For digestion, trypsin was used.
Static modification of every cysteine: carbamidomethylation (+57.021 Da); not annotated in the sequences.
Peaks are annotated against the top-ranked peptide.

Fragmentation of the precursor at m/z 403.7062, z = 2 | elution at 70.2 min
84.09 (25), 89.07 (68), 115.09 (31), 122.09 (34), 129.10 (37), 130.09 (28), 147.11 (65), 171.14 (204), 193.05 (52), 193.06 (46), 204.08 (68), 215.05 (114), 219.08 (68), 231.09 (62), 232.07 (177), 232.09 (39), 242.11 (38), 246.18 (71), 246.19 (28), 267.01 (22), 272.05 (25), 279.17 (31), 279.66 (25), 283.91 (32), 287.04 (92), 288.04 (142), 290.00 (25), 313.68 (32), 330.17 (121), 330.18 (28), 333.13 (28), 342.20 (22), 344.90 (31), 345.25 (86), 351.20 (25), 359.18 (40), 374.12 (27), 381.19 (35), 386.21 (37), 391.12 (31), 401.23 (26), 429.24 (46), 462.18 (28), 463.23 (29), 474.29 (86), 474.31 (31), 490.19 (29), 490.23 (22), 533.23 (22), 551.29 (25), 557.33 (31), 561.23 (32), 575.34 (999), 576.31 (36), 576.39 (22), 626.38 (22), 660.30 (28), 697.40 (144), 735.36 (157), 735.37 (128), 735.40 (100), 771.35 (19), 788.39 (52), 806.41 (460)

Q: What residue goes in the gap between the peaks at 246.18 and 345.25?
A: The gap comes to 99.07. The residue that fits is valine (V), residue mass 99.07.

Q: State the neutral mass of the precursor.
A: That works out to 805.398 Da: (m/z − 1.00728) × 2.

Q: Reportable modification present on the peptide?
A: No, there is none to report.

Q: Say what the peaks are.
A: y1 +K 147.11, y2 +V 246.18, y3 +V 345.25, y4 +E 474.29, y5 +T 575.34, y6 +C 735.37, b2 +AC 232.07, b3 +T 333.13, b5 +EV 561.23, b6 +V 660.30, y1-H2O 129.10, y1-NH3 130.09, y5-H2O 557.33, y5-H2O²⁺ 279.17, y5-NH3²⁺ 279.66, y6-H2O²⁺ 359.18, a2 204.08, a5 533.23, p 806.41, internal TE 231.09, internal TEV 330.17, internal CTE 391.12, internal TEVV 429.24, internal CTEV 490.19

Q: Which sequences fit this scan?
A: ACTEVVK
Confidence: 0.99

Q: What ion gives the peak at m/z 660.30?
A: That peak, m/z 660.30, is b6: the first 6 residues (ACTEVV), charge 1+.

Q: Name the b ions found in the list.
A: b2, b3, b5 and b6.

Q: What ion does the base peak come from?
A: m/z 575.34 is labelled y5, which refers to the last 5 residues (TEVVK), charge 1+.

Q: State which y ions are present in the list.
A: y1, y2, y3, y4, y5 and y6.